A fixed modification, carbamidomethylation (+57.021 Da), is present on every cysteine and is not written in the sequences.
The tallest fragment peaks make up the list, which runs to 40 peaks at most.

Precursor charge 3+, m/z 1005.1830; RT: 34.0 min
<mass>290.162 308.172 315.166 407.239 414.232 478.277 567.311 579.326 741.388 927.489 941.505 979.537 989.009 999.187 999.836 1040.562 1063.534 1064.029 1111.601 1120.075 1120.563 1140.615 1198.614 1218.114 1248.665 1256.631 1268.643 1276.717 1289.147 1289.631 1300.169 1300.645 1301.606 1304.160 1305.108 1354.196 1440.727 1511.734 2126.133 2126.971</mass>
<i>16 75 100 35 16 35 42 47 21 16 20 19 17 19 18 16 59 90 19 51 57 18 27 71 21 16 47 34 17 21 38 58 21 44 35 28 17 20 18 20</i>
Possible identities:
#1 GIHVATPVFDGAQETEIHALLDEGQLPR	good, 90%
Modifications: none | Monoisotopic mass: 3012.5305 Da | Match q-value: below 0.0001 | Species: Myxococcus xanthus
Ion assignments:
- b6^2, 290.162
- b3, 308.172
- b4, 407.239
- b5, 478.277
- b6, 579.326
- y8, 927.489
- y18^2, 989.009
- p-H2O^3, 999.187
- y9, 1040.562
- y10, 1111.601
- y20^2, 1120.075
- y22^2, 1218.114
- y11, 1248.665
- y23^2, 1268.643
- y24^2, 1304.160
Likely interfering peptide: SNLVGM[Oxidation]GVLPLQFEAGQDAQSLGLTGHEK (3+, m/z 1004.84): b3 315.166, b4 414.232, y7 741.388, y9 941.505

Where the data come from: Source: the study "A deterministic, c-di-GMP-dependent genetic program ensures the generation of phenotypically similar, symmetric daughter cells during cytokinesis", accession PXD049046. The analysed material came from Myxococcus xanthus. Sample details: material: cells; treatment: biotin 100 µM and cephalexin 35 µg/ml; time: 4 h; medium: 1% CTT liquid medium; extract: streptavidin enrichment of biotinylated proteins, on-bead tryptic digest. The peptides come from proteins digested with trypsin. The fragmentation method was HCD, and the measurements were made on Orbitrap Exploris 480.